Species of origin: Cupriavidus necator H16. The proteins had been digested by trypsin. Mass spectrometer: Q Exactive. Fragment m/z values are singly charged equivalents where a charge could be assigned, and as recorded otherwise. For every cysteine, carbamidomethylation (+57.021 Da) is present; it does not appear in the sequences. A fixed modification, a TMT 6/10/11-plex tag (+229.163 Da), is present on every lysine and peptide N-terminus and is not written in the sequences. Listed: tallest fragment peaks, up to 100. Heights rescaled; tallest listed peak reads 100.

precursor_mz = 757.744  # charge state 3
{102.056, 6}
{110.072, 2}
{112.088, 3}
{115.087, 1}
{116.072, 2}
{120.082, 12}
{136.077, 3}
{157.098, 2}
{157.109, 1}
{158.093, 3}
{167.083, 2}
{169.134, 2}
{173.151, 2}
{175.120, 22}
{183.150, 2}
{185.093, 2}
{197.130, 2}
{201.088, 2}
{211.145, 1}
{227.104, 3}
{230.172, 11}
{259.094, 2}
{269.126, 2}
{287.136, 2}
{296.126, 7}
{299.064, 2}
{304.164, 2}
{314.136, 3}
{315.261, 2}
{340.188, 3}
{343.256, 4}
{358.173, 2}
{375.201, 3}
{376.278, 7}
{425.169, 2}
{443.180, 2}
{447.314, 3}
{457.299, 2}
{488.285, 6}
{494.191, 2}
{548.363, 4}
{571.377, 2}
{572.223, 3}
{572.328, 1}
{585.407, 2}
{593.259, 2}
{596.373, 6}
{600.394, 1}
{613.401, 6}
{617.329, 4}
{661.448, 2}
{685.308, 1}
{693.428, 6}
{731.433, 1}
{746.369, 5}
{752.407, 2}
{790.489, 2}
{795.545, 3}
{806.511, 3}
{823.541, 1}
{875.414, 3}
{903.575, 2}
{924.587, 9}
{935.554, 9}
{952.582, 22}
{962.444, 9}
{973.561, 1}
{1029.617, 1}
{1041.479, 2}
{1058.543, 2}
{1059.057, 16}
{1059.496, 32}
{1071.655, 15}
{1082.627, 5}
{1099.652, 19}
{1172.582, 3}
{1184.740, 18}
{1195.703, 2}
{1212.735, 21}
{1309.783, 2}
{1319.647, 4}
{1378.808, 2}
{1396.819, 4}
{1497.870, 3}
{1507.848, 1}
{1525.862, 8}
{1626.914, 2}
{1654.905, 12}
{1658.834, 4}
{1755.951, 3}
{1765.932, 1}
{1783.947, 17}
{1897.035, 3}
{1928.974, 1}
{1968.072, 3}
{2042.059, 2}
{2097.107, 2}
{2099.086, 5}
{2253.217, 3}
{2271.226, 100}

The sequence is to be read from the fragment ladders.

A neutral mass of 2270.210 Da follows from the precursor at m/z 757.744 with charge 3+.

Reading from the C-terminal end, the y series starts at water plus a proton (19.018):
y1 175.120: +156.102 = R
y2 304.164: +129.044 = E
y3 375.201: +71.037 = A
y4 488.285: +113.084 = L/I
y5 617.329: +129.044 = E
y6 746.369: +129.040 = E
y7 875.414: +129.045 = E
y8 962.444: +87.030 = S
y9 1059.496: +97.052 = P
y10 1172.582: +113.086 = L/I
y11 1319.647: +147.065 = F
y 1658.834: +339.187 = a gap that this step does not resolve
y 1928.974: +270.140 = perhaps N + R (order unknown)
From the final y ion to the whole peptide (MH+): 342.24 = L/I with the terminal +229.16

The b series is read from the N-terminus and starts from a proton (1.007):
b1 343.256: +342.249 = L/I with the terminal +229.16
b2 457.299: +114.043 = N
b3 613.401: +156.102 = R
b5 823.541: +210.140 = perhaps L/I + P (order unknown)
b6 952.582: +129.041 = E
b7 1099.652: +147.070 = F
b8 1212.735: +113.083 = L/I
b9 1309.783: +97.048 = P
b10 1396.819: +87.036 = S
b11 1525.862: +129.043 = E
b12 1654.905: +129.043 = E
b13 1783.947: +129.042 = E
b14 1897.035: +113.088 = L/I
b15 1968.072: +71.037 = A
b16 2097.107: +129.035 = E
What is left from the last b ion to MH+ less water: 156.10 = R

The steps fix LNR<210.140>EFLPSEEELAER, where a mass stands for residues that they leave open. Leu and Ile weigh the same, so both are written L.

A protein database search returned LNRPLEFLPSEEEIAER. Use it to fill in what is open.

PL weighs 210.137, for the gap of 210.140.
Its calculated mass is 2270.211 Da, and the precursor gives 2270.210.

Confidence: 0.99
Annotation:
mz,ion
2271.23,precursor
1059.50,y9
952.58,b6
175.12,y1
1212.74,b8
1099.65,b7
1184.74,a8
1783.95,b13
1071.66,a7
120.08,immonium F
1654.91,b12
230.17,tag ion
924.59,a6
962.44,y8
935.55,b6-17
1525.86,b11
296.13,int. PSE-18
596.37,b3-17
613.40,b3
488.29,y4
693.43,b4-17
102.06,immonium E
746.37,y6
1082.63,b7-17
617.33,y5
1658.83,y14
1319.65,y11
343.26,b1
1396.82,b10
572.22,int. PSEEE
1755.95,a13
158.09,y1-17
875.41,y7
112.09,immonium R-17
795.55,a5
806.51,b5-17
1897.04,b14
314.14,int. PSE
1968.07,b15
1172.58,y10
375.20,y3
1497.87,a11
340.19,int. PLE
185.09,int. PS
1626.91,a12
443.18,int. PSEE
358.17,y3-17
1309.78,b9
157.10,int. PS-28
183.15,int. PL-28
457.30,b2
585.41,a3
1195.70,b8-17
1041.48,y9-18
304.16,y2
201.09,int. AE
167.08,int. PS-18
259.09,int. EE
287.14,y2-17
315.26,a1
2097.11,b16
1378.81,b10-18
211.15,int. PL
685.31,int. PSEEEI
823.54,b5
1928.97,y16
1507.85,b11-18
1765.93,b13-18
157.11,y1-18